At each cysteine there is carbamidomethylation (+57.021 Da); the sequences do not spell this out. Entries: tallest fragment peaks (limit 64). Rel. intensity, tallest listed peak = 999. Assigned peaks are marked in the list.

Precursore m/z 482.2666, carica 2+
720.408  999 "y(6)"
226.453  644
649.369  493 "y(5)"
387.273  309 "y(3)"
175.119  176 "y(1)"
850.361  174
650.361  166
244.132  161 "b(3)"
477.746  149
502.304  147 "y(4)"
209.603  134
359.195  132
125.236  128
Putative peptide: SGVAFDVLR (0.99)
Modifications: none
Formula: C43H70N12O13
Mass error: +0.1 ppm
Bonds covered: 5 of 8
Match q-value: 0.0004
Precursor neutral mass: 962.519 Da

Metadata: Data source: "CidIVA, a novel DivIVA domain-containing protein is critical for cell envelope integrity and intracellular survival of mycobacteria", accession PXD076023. Sample conditions: organism: Mycobacterium smegmatis; material: cell lysate immunoprecipitate; treatment: anti-FLAG pull-down; time: 12 h growth. Protease: trypsin. Instrument: orbitrap, HCD.